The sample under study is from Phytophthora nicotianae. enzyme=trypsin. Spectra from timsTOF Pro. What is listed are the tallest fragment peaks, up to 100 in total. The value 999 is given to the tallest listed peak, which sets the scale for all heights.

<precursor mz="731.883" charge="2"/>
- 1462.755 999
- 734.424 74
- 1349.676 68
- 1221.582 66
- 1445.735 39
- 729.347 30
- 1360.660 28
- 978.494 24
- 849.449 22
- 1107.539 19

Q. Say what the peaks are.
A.
  734.424 y6
  849.449 y7 +D
  978.494 y8 +Q[Deamidated]
  1107.539 y9 +E
  1221.582 y10 +N
  1349.676 y11 +K
  729.347 b6
  1462.755 precursor

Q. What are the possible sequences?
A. IKNEQ[Deamidated]DPTLTFR (prob. 99%)

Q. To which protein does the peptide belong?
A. Succinate dehydrogenase [ubiquinone] iron-sulfur subunit, mitochondrial (AM588_10002771, A0A0W8CSB2), residues 78 to 89 (other genes whose proteins hold it: 1).

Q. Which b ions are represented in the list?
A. b6.

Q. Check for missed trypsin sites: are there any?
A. 1: after K2.

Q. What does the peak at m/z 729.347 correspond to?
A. Peak m/z 729.347 -> b6: the first 6 residues (IKNEQD), charge 1+.